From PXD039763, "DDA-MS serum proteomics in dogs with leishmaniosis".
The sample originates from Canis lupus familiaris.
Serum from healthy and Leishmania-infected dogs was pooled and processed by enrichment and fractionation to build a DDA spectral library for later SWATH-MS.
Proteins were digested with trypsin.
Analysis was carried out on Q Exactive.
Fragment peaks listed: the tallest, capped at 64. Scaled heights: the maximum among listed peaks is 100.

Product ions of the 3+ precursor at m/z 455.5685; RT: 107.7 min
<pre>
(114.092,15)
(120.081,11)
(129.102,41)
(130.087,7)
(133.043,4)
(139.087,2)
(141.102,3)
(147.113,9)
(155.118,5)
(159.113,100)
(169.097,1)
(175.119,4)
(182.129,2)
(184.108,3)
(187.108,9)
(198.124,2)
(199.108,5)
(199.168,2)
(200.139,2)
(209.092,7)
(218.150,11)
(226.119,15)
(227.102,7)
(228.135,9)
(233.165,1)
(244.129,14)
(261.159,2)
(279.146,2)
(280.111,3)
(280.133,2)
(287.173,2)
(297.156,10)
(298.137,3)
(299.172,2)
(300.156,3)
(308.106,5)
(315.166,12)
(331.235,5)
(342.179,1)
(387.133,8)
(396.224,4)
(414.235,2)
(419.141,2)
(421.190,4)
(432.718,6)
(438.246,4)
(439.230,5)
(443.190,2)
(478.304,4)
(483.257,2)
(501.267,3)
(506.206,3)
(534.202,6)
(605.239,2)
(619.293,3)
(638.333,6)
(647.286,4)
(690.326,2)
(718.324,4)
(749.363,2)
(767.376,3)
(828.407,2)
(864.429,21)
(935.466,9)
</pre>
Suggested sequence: SVDKAPEC(cam)FLAK - 99%
Modifications: carbamidomethylation on C8 | Formula: C60H97N15O19S | Mass error: +2.3 ppm | Order not fixed by the main ion series: S1-V2, D3-K4
Fragment assignments: 147.113 -> y1 +K; 218.150 -> y2 +A; 331.235 -> y3 +L; 478.304 -> y4 +F; 638.333 -> y5 +C(cam); 767.376 -> y6 +E; 864.429 -> y7 +P; 432.718 -> y7++; 935.466 -> y8 +A; 187.108 -> b2 +SV; 501.267 -> b5 +DKA; 129.102 -> y1-H2O; 130.087 -> y1-NH3; 200.139 -> y2-H2O; 749.363 -> y6-H2O; 169.097 -> b2-H2O; 483.257 -> b5-H2O; 159.113 -> a2; 199.108 -> int. PE-CO; 209.092 -> int. PE-H2O; 227.102 -> int. PE; 233.165 -> int. FL-CO; 244.129 -> int. DK; 261.159 -> int. FL; 280.111 -> int. C(cam)F-CO; 308.106 -> int. C(cam)F; 315.166 -> int. DKA; 387.133 -> int. PEC(cam); 414.235 -> int. VDKA; 421.190 -> int. C(cam)FL; 534.202 -> int. PEC(cam)F; 647.286 -> int. PEC(cam)FL; 718.324 -> int. PEC(cam)FLA; 120.081 -> Imm-F; 133.043 -> Imm-C(cam)